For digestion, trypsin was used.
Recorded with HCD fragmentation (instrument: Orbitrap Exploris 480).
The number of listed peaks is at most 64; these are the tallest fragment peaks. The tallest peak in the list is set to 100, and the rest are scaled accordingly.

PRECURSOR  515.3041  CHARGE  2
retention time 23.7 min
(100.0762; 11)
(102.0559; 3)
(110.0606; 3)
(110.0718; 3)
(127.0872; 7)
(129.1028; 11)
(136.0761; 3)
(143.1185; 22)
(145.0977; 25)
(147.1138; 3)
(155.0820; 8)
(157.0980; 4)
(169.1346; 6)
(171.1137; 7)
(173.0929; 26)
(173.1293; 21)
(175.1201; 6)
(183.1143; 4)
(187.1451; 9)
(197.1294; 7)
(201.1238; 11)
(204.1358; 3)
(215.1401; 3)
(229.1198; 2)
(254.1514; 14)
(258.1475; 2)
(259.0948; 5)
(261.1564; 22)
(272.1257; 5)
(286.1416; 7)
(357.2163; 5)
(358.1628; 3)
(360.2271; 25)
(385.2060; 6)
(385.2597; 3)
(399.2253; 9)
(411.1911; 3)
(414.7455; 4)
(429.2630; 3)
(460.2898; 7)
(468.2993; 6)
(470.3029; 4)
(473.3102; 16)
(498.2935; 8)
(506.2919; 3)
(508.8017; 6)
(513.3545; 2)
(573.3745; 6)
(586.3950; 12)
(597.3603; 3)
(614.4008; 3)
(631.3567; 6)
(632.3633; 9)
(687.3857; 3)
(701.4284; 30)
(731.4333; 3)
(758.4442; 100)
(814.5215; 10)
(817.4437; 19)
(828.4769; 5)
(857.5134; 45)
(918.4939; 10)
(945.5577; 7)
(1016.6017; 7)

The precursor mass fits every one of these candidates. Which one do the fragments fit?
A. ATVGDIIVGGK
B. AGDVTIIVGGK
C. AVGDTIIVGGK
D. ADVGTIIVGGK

A, ATVGDIIVGGK. Matched b and y ions per candidate: 11 for A, 6 for B, 7 for C and 7 for D.

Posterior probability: 99%
Assignments: 129.1028 y1-H2O; 145.0977 a2; 147.1138 y1; 155.0820 b2-H2O; 157.0980 int(VG); 173.0929 b2; 173.1293 int(TV-CO); 183.1143 int(TV-H2O); 201.1238 int(TV); 204.1358 y2; 229.1198 int(DI); 254.1514 b3-H2O; 258.1475 int(TVG); 261.1564 y3; 272.1257 int(VGD); 286.1416 int(GDI); 360.2271 y4; 399.2253 int(GDII); 429.2630 y9^2; 473.3102 y5; 506.2919 parent-H2O^2; 586.3950 y6; 701.4284 y7; 758.4442 y8; 857.5134 y9
Another precursor seems to contribute: LTDEITALR (2+, m/z 516.29): 175.1201 y1; 215.1401 b2; 460.2898 y4; 573.3745 y5; 817.4437 y7; 918.4939 y8